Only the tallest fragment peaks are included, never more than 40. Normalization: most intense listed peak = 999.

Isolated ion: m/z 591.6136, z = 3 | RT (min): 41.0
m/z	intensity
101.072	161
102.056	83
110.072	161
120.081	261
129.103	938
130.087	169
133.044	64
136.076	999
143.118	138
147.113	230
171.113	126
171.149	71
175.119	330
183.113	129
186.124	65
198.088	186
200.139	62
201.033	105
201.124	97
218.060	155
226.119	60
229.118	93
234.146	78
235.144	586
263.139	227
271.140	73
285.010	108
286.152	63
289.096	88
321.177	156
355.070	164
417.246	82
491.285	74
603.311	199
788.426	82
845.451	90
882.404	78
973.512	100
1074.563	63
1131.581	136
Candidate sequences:
1. GC(cam)AVVEFKMEESMKK 0.90
Elemental formula: C75H125N19O24S3
Calculated monoisotopic mass: 1771.8307 Da
Protein match: Heterogeneous nuclear ribonucleoprotein M (HNRNPM, P52272)
Residues: 113-127
Fragment annotation: 147.11 is y1+; 882.40 is y7+; 218.06 is b2+; 289.10 is b3+; 129.10 is y1-H2O+; 130.09 is y1-NH3+; 102.06 is imm E; 120.08 is imm F; 133.04 is imm C(cam)

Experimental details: Sample: Homo sapiens. Sample details: material: peripheral blood mononuclear cells; treatment: untreated control; extract: nuclear proteins; method: Q Exactive LC-MS/MS. The protease used was trypsin. Precursor fragmentation: HCD.